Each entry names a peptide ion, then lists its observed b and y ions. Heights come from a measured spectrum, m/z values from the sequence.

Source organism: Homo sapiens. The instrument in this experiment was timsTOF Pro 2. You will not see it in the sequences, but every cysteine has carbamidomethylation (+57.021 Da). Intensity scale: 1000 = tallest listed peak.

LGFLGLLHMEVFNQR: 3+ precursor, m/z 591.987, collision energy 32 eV
[417.220,400] = y3
[431.265,600] = b4
[488.287,475] = b5
[530.753,1000] = y8²⁺
[564.289,562] = y4
[587.295,675] = y9²⁺
[601.371,356] = b6
[663.357,369] = y5
[672.348,425] = y11²⁺
[714.455,144] = b7
[728.890,669] = y12²⁺
[792.400,556] = y6
[800.421,600] = b14²⁺
[802.424,425] = y13²⁺
[830.935,950] = y14²⁺
[923.440,788] = y7
[1060.499,438] = y8
[1111.597,281] = b10
[1173.583,331] = y9

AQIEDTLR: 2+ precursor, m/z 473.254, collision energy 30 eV
[288.203,496] = y2
[442.230,1000] = b4
[504.278,561] = y4
[658.304,837] = b6
[771.388,683] = b7

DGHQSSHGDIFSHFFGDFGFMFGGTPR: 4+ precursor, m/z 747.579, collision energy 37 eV
[317.669,233] = y6²⁺
[373.219,117] = y3
[383.189,148] = y7²⁺
[403.662,140] = b8²⁺
[430.241,258] = y4
[438.173,102] = b4
[456.723,232] = y8²⁺
[461.176,114] = b9²⁺
[487.262,771] = y5
[517.718,113] = b10²⁺
[525.205,69] = b5
[591.252,147] = b11²⁺
[612.237,76] = b6
[634.331,1000] = y6
[634.768,165] = b12²⁺
[703.298,187] = b13²⁺
[749.296,92] = b7
[765.371,302] = y7
[776.832,263] = b14²⁺
[791.861,125] = y14²⁺
[806.318,64] = b8
[850.366,126] = b15²⁺
[860.390,119] = y15²⁺
[912.440,64] = y8
[921.345,109] = b9
[936.390,279] = b17²⁺
[969.461,62] = y9
[1009.924,197] = b18²⁺
[1034.429,68] = b10
[1038.435,343] = b19²⁺
[1111.969,186] = b20²⁺
[1116.530,31] = y10
[1177.490,142] = b21²⁺
[1181.497,62] = b11
[1268.529,66] = b12
[1405.588,64] = b13

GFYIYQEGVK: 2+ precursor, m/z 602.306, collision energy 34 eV
[303.203,155] = y3
[368.160,637] = b3
[432.245,344] = y4
[481.245,132] = b4
[560.304,471] = y5
[644.308,181] = b5
[723.367,1000] = y6
[836.451,592] = y7
[999.515,145] = y8

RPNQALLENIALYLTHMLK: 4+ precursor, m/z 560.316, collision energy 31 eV
[248.635,721] = b4²⁺
[254.161,285] = b2
[340.696,721] = b6²⁺
[368.204,408] = b3
[391.237,570] = y3
[453.249,179] = y7²⁺
[496.263,833] = b4
[509.791,50] = y8²⁺
[528.296,408] = y4
[545.310,397] = y9²⁺
[567.300,1000] = b5
[601.852,553] = y10²⁺
[610.841,464] = b11²⁺
[629.344,430] = y5
[680.384,402] = b6
[723.395,659] = y12²⁺
[742.428,637] = y6
[779.937,631] = y13²⁺
[793.468,352] = b7
[905.491,436] = y7
[922.510,279] = b8
[1018.575,380] = y8
[1036.553,279] = b9
[1089.613,436] = y9

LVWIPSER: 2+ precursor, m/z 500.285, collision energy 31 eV
[213.160,460] = b2
[391.194,208] = y3
[399.239,518] = b3
[488.246,865] = y4
[512.323,208] = b4
[601.330,274] = y5
[696.408,332] = b6
[787.410,1000] = y6
[886.478,128] = y7

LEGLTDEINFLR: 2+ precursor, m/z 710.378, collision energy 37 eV
[243.134,458] = b2
[288.203,345] = y2
[300.155,589] = b3
[413.239,363] = b4
[435.271,363] = y3
[514.287,298] = b5
[549.314,333] = y4
[629.314,428] = b6
[662.398,375] = y5
[791.441,589] = y6
[871.441,714] = b8
[906.468,655] = y7
[1007.516,1000] = y8
[1120.600,423] = y9
[1177.621,369] = y10
[1306.664,303] = y11

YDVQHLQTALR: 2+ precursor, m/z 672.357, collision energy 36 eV
[279.098,43] = b2
[378.166,407] = b3
[460.288,330] = y4
[506.225,86] = b4
[588.346,1000] = y5
[643.283,273] = b5
[701.430,359] = y6
[756.367,225] = b6
[838.489,402] = y7
[884.426,268] = b7
[966.548,426] = y8
[985.474,249] = b8
[1056.511,325] = b9
[1065.616,421] = y9
[1169.595,211] = b10

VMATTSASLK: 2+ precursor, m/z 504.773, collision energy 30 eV
[231.116,452] = b2
[403.201,274] = b4
[418.266,613] = y4
[505.298,179] = y5
[591.281,577] = b6
[606.346,1000] = y6
[707.393,452] = y7
[778.430,1000] = y8
[909.471,494] = y9

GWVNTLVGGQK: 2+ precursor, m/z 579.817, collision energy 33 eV
[244.108,344] = b2
[332.193,313] = y3
[343.176,690] = b3
[389.214,374] = y4
[457.219,189] = b4
[488.283,286] = y5
[558.267,199] = b5
[601.367,394] = y6
[671.351,172] = b6
[702.414,397] = y7
[770.420,290] = b7
[816.457,1000] = y8
[827.441,205] = b8
[915.526,501] = y9

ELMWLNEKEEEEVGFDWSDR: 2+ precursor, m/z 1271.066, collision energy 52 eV
[290.146,1000] = y2
[563.257,637] = y4
[882.374,478] = y7
[916.423,584] = b7
[981.442,469] = y8
[1239.528,602] = y10

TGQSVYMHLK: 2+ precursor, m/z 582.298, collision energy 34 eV
[397.256,676] = y3
[528.296,562] = y4
[691.360,1000] = y5
[790.428,199] = y6
[877.460,574] = y7
[1005.519,256] = y8
[1062.540,284] = y9